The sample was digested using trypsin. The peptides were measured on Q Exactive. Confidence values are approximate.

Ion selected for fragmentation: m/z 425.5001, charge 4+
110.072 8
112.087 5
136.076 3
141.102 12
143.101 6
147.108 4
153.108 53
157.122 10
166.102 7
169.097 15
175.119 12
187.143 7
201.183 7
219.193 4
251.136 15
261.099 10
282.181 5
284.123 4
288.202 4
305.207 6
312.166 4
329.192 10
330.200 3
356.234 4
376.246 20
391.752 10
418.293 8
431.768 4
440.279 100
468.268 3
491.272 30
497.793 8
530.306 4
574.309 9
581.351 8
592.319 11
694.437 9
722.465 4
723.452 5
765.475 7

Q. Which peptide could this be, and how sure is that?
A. [iTRAQ8plex]-ADTLDPALLRPGR
Match confidence: 99%

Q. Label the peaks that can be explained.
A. 440.28 is y8 2+; 491.27 is b2; 376.25 is b1; 169.10 is internal-PA; 141.10 is internal-PA-CO; 175.12 is y1; 592.32 is b3; 329.19 is y3; 391.75 is y7 2+; 574.31 is b3-H2O; 694.44 is y6-NH3; 581.35 is y5-NH3; 497.79 is y9 2+; 765.48 is y7-NH3; 112.09 is Imm-R-NH3; 282.18 is internal-PAL; 312.17 is y3-NH3; 284.12 is internal-DPA; 356.23 is y6 2+; 431.77 is y8-NH3 2+; 468.27 is y4-NH3

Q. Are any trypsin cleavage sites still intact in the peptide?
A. No missed sites.

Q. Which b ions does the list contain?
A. b1, b2 and b3.